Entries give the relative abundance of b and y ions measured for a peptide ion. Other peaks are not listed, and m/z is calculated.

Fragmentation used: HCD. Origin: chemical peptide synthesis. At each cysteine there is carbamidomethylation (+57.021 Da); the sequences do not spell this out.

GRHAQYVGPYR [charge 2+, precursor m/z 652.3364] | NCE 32
1. (175.12,100) = y1
2. (214.13,17) = b2
3. (492.26,18) = y4
4. (545.78,31) = y9++
5. (812.42,12) = b7
6. (882.45,15) = y7
7. (953.48,17) = y8
8. (1090.54,54) = y9
9. (1129.55,15) = b10

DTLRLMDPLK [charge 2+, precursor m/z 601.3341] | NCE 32
1. (147.11,30) = y1
2. (217.08,1) = b2
3. (260.20,9) = y2
4. (357.25,63) = y3
5. (365.70,1) = b6++
6. (423.21,3) = b7++
7. (471.74,3) = b8++
8. (472.28,1) = y4
9. (486.27,3) = b4
10. (493.30,1) = y8++
11. (543.82,6) = y9++
12. (599.35,1) = b5
13. (603.32,1) = y5
14. (716.40,1) = y6
15. (730.39,11) = b6
16. (845.42,100) = b7
17. (872.50,1) = y7
18. (942.47,5) = b8
19. (985.59,1) = y8
20. (1055.56,13) = b9

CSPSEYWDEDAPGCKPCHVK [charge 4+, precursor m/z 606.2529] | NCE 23
1. (147.11,1) = y1
2. (248.07,4) = b2
3. (361.51,6) = y9+++
4. (385.19,1) = y10+++
5. (432.15,3) = b4
6. (493.24,1) = y8++
7. (504.89,6) = y13+++
8. (541.77,58) = y9++
9. (543.27,2) = y4
10. (561.20,16) = b5
11. (566.92,15) = y14+++
12. (577.28,19) = y10++
13. (621.27,4) = y15+++
14. (634.80,38) = y11++
15. (640.32,2) = y5
16. (699.32,39) = y12++
17. (724.26,51) = b6
18. (725.65,7) = y18+++
19. (756.83,100) = y13++
20. (849.87,21) = y14++
21. (910.34,6) = b7
22. (1025.37,5) = b8
23. (1082.52,2) = y9
24. (1269.44,1) = b10

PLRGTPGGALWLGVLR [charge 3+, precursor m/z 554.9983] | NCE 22
1. (175.12,6) = y1
2. (211.14,4) = b2
3. (288.20,4) = y2
4. (368.71,3) = b8++
5. (372.23,20) = y6++
6. (404.23,35) = b9++
7. (428.77,15) = y7++
8. (444.29,100) = y4
9. (460.77,47) = b10++
10. (525.31,5) = b5
11. (553.81,76) = b11++
12. (557.38,69) = y5
13. (569.84,6) = y11++
14. (610.35,41) = b12++
15. (638.86,9) = b13++
16. (679.39,9) = b7
17. (688.40,16) = b14++
18. (736.41,6) = b8
19. (743.46,55) = y6
20. (807.45,36) = b9
21. (856.54,9) = y7
22. (920.53,44) = b10
23. (1106.61,7) = b11

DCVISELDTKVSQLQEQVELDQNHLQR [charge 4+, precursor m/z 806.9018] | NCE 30
1. (175.12,10) = y1
2. (276.06,100) = b2
3. (277.16,1) = y4++
4. (303.18,14) = y2
5. (334.19,2) = y5++
6. (375.13,75) = b3
7. (398.21,6) = y6++
8. (416.26,12) = y3
9. (455.73,4) = y7++
10. (488.22,12) = b4
11. (512.27,8) = y8++
12. (553.32,10) = y4
13. (575.25,3) = b5
14. (576.79,8) = y9++
15. (581.28,1) = b10++
16. (626.33,10) = y10++
17. (667.36,10) = y5
18. (674.33,3) = b12++
19. (690.35,6) = y11++
20. (704.29,2) = b6
21. (731.39,1) = y18+++
22. (738.36,1) = b13++
23. (754.88,11) = y12++
24. (765.07,11) = y19+++
25. (794.90,1) = b14++
26. (795.42,15) = y6
27. (803.41,8) = y20+++
28. (817.38,1) = b7
29. (818.91,10) = y13++
30. (841.11,12) = y21+++
31. (875.45,10) = y14++
32. (884.12,12) = y22+++
33. (910.45,26) = y7
34. (913.13,59) = y23+++
35. (939.48,6) = y15++
36. (950.82,46) = y24+++
37. (982.99,20) = y16++
38. (1023.53,19) = y8
39. (1032.53,13) = y17++
40. (1096.57,6) = y18++
41. (1147.10,6) = y19++
42. (1152.58,29) = y9
43. (1161.55,1) = b10
44. (1204.61,7) = y20++
45. (1251.64,13) = y10
46. (1261.15,2) = y21++
47. (1369.19,2) = y23++
48. (1379.70,6) = y11
49. (1508.75,3) = y12

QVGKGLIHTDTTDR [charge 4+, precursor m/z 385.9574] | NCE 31
1. (175.12,97) = y1
2. (196.10,4) = y3++
3. (228.13,2) = b2
4. (285.16,2) = b3
5. (290.15,100) = y2
6. (354.66,2) = y6++
7. (391.19,82) = y3
8. (417.89,3) = b12+++
9. (419.56,3) = y11+++
10. (423.19,50) = y7++
11. (438.57,13) = y12+++
12. (467.78,2) = b9++
13. (471.59,3) = y13+++
14. (479.73,15) = y8++
15. (492.24,88) = y4
16. (536.28,8) = y9++
17. (564.79,35) = y10++
18. (607.27,51) = y5
19. (628.83,3) = y11++
20. (657.34,7) = y12++
21. (708.32,74) = y6
22. (845.37,22) = y7
23. (958.46,3) = y8

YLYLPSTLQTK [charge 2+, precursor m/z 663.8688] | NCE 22
1. (147.11,1) = y1
2. (248.16,1) = y2
3. (277.15,43) = b2
4. (376.22,1) = y3
5. (387.72,8) = y7++
6. (440.22,58) = b3
7. (444.26,2) = y8++
8. (489.30,1) = y4
9. (525.80,4) = y9++
10. (553.30,19) = b4
11. (582.34,1) = y10++
12. (590.35,1) = y5
13. (650.35,1) = b5
14. (677.38,2) = y6
15. (737.39,1) = b6
16. (774.44,100) = y7
17. (838.43,1) = b7
18. (887.52,18) = y8
19. (951.52,1) = b8
20. (1050.58,37) = y9
21. (1079.58,1) = b9
22. (1163.67,1) = y10
23. (1180.62,1) = b10